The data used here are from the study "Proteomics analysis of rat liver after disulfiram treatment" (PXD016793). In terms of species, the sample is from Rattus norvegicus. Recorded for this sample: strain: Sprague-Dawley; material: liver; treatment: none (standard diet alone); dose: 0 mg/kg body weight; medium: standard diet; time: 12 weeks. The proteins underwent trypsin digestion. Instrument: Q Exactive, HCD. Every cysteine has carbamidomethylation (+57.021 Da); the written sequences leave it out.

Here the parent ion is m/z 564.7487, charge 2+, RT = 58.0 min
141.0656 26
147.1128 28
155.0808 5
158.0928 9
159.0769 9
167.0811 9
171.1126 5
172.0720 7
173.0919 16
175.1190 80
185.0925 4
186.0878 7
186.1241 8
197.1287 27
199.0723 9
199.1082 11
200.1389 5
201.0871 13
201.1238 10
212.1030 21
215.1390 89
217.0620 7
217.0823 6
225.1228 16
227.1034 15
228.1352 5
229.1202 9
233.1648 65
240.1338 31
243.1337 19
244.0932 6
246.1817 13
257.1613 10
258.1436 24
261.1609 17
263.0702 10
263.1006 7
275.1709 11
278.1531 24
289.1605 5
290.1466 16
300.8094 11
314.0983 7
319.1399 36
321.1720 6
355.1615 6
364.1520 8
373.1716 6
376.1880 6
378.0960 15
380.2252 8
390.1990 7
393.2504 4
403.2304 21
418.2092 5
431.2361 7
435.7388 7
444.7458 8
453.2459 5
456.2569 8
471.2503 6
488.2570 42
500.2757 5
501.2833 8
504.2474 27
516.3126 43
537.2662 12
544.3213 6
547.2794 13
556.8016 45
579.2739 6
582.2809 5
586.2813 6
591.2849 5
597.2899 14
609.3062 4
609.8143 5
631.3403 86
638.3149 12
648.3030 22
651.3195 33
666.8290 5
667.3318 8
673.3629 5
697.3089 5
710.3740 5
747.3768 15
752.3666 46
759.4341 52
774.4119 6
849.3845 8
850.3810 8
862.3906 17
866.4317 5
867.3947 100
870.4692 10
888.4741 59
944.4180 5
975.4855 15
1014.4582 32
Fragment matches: 147.1128 is y1 +K | 275.1709 is y2 +Q | 390.1990 is y3 +D | 537.2662 is y4 +F | 638.3149 is y5 +T | 866.4317 is y7 +DL | 263.0702 is b2 +M(ox)D | 378.0960 is b3 +D | 257.1613 is y2-H2O | 258.1436 is y2-NH3 | 373.1716 is y3-NH3 | 199.0723 is b2-CH4SO | 314.0983 is b3-CH4SO
Best hit: M(ox)DDLTFDQK
Estimated confidence: 90%
Modified residues: oxidation on M1
Chemical formula: C47H73N11O19S
Calculated mass: 1127.4805 Da
Precursor error: +2.1 ppm
Protein match: Gamma-butyrobetaine dioxygenase (Bbox1, Q9QZU7)
Protein positions: 64-72
Precursor neutral mass: 1127.483 Da
Residues whose order the peaks leave open: M1-D2
Likely also present: IFDTYGGAQR, 2+, precursor 564.28. Ions: 175.1190 is y1 | 261.1609 is b2 | 376.1880 is b3 | 431.2361 is y4 | 488.2570 is y5 | 651.3195 is y6 | 752.3666 is y7 | 867.3947 is y8 | 1014.4582 is y9